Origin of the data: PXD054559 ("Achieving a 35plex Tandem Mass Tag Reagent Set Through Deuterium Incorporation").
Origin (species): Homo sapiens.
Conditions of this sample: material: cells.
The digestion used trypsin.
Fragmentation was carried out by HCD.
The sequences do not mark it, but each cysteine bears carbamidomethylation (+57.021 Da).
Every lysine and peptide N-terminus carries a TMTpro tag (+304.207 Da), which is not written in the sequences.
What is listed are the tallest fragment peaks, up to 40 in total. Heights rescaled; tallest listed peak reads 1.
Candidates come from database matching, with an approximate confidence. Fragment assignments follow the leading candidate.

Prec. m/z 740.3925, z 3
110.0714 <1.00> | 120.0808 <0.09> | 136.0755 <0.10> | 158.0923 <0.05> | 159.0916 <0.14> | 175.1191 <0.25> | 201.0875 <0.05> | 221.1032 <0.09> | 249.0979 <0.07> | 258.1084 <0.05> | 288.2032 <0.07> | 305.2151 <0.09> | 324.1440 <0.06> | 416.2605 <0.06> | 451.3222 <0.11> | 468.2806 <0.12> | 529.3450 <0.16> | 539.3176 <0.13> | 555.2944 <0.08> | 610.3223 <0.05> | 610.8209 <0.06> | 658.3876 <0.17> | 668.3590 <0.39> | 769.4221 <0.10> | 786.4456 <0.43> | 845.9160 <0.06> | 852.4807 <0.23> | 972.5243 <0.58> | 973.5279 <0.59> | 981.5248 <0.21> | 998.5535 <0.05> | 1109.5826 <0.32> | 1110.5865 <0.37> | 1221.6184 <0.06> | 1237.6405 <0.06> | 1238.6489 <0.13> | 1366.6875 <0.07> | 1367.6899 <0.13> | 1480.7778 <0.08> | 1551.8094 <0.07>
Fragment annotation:
110.0714 → imm. H
973.5279 → y7 M+1
972.5243 → y7
786.4456 → y6
668.3590 → b3
1110.5865 → b7 M+1
1109.5826 → b7
175.1191 → y1
852.4807 → b5
981.5248 → b6
658.3876 → y5
529.3450 → y4
159.0916 → imm. W
1367.6899 → y10 M+1
539.3176 → b2
1238.6489 → y9 M+1
468.2806 → b1
136.0755 → imm. Y
769.4221 → y6-NH3
305.2151 → intact tag
555.2944 → y8²⁺
288.2032 → y2
1366.6875 → y10
1237.6405 → y9
324.1440 → int(HW)
610.8209 → y9-NH3²⁺
416.2605 → y3
258.1084 → int(EQ)
201.0875 → int(AE)
158.0923 → y1-NH3
610.3223 → y9-H2O²⁺
Leading candidate: YAEALEQHWQELQLR via the M+1 peak - 0.90
Modifications: only the fixed ones | Molecular formula: C94[13C]7H153N25[15N]2O29 | Monoisotopic mass: 2217.1503 Da | Source protein: Tonsoku-like protein (TONSL, Q96HA7) | Location: 43-57 | Species: Homo sapiens | Neutral mass: 2218.156 Da (M+1 peak) | Residues the ladder does not order: A4-L5